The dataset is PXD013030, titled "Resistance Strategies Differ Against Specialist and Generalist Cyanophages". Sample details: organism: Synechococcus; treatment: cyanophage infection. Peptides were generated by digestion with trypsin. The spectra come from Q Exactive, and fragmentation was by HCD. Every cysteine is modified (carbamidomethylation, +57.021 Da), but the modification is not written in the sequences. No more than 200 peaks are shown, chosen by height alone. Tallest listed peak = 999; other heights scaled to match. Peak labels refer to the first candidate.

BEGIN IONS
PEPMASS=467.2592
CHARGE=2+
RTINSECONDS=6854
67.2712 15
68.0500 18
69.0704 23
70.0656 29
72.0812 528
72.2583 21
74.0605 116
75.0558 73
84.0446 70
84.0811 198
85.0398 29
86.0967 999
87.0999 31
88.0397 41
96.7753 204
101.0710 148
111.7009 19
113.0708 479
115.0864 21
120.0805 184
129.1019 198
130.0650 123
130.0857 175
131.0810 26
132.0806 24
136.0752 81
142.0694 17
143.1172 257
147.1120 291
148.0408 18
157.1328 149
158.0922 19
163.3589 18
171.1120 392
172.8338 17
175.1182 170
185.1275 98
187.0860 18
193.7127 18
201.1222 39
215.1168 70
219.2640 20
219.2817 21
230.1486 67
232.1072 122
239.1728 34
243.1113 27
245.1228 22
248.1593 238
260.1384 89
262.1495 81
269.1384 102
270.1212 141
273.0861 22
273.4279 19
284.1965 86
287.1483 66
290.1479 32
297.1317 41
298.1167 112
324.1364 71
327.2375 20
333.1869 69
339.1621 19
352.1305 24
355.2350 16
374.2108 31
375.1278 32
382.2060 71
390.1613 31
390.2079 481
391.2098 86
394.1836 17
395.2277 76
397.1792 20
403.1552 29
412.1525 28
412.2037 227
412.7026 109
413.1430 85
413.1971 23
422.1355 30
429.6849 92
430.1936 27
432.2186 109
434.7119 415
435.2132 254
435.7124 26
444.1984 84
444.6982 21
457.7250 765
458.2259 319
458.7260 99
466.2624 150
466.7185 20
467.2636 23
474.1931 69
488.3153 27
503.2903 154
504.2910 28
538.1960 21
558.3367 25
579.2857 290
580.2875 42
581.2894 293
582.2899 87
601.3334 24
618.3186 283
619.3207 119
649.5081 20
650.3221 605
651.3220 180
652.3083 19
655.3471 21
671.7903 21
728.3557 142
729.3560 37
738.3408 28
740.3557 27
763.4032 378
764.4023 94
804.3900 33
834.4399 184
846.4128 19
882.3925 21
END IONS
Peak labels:
- 72.0812: Imm-V
- 84.0446: Imm-E-H2O
- 86.0967: Imm-L/I
- 87.0999: Imm-L/I M+1
- 101.0710: Imm-Q
- 120.0805: Imm-F
- 143.1172: a2+
- 158.0922: y1-NH3+
- 171.1120: b2+
- 175.1182: y1+
- 284.1965: b3+
- 290.1479: y4++
- 327.2375: a4+
- 355.2350: b4+
- 382.2060: y6++
- 432.2186: y3+
- 579.2857: y4+
- 580.2875: y4+ M+1
- 650.3221: y5+
- 651.3220: y5+ M+1
- 763.4032: y6+
- 764.4023: y6+ M+1
- 834.4399: y7+
Shortlist:
1. VAIAFQER: very strong, 99%
Molecular formula: C42H68N12O12 | Error: -4.4 ppm | Termini: one end was not made by the enzyme